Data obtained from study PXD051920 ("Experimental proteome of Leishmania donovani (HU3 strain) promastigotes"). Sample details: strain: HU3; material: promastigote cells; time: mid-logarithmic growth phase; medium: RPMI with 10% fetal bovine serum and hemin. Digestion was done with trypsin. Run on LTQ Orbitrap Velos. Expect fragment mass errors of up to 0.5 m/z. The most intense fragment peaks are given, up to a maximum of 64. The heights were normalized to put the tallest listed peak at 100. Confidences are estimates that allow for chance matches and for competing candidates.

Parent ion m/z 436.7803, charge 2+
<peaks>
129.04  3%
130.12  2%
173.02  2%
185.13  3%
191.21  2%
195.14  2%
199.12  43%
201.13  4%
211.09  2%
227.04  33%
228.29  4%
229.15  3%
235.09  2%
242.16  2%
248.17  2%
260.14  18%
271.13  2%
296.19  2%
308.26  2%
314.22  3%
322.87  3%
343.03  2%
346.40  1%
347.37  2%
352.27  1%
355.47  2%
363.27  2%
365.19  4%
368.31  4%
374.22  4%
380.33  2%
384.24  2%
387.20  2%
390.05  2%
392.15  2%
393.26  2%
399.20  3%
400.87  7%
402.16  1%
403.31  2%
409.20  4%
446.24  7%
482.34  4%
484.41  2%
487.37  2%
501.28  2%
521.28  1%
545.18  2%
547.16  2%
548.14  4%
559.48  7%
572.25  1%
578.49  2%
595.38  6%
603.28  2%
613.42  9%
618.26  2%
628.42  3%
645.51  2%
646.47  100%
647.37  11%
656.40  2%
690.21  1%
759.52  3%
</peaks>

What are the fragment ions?
260.14 y2 +IK, 446.24 y4 +AD, 559.48 y5 +L, 646.47 y6 +S, 759.52 y7 +I, 227.04 b2 +LI, 314.22 b3 +S, 613.42 b6 +LAD, 129.04 y1-H2O, 628.42 y6-H2O, 595.38 b6-H2O, 199.12 a2, 647.37 y6 13C

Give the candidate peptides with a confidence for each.
LISLADIK, almost certain

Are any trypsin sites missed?
It has none.